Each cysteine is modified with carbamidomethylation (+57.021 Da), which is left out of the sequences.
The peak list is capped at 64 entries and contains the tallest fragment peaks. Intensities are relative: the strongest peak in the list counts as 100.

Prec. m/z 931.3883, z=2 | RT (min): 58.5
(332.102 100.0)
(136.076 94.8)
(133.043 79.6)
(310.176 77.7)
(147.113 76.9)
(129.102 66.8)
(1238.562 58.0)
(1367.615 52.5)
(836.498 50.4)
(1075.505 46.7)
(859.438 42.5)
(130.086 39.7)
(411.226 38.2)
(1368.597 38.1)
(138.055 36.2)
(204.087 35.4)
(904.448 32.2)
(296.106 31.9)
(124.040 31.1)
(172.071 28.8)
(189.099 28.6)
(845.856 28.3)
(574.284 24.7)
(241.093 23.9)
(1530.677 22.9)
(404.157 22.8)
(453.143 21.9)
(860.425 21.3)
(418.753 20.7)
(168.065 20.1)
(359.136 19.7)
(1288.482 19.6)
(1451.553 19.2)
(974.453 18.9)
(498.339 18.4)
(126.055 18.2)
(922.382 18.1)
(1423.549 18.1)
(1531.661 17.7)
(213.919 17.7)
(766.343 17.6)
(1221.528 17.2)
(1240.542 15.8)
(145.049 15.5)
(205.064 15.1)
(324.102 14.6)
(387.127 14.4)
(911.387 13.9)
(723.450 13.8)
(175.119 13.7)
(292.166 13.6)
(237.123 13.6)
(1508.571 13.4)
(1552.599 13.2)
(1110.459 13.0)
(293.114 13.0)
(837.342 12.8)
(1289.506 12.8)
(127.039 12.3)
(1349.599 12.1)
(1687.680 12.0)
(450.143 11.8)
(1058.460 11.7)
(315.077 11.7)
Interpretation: GNCYEYTDREYTYK
Est. probability: 0.99
Modifications: only the fixed ones; Formula: C81H112N20O29S; Share of listed intensity explained: 62%; Neutral mass: 1860.762 Da
Fragment assignments: {"y1-H2O+": 129.102, "y1-NH3+": 130.086, "C(cam) immonium": 133.043, "Y immonium": 136.076, "y1+": 147.113, "b2+": 172.071, "y2-H2O+": 292.166, "internal-YE": 293.114, "internal-CY-CO": 296.106, "y2+": 310.176, "b3-NH3+": 315.077, "internal-CY": 324.102, "b3+": 332.102, "y3+": 411.226, "internal-CYE": 453.143, "y4+": 574.284, "y12-NH3++": 837.342, "y12++": 845.856, "y6+": 859.438, "p-H2O++": 922.382, "y7+": 974.453, "y8+": 1075.505, "y9+": 1238.562, "b10+": 1288.482, "y10-H2O+": 1349.599, "y10+": 1367.615, "a11+": 1423.549, "b11+": 1451.553, "y11+": 1530.677, "b12+": 1552.599}

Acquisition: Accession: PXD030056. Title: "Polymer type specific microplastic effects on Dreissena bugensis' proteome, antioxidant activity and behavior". The biological material was derived from Dreissena rostriformis bugensis. Recorded for this sample: material: digestive gland. The protein sample was treated with trypsin for digestion. MS used: Q Exactive HF-X.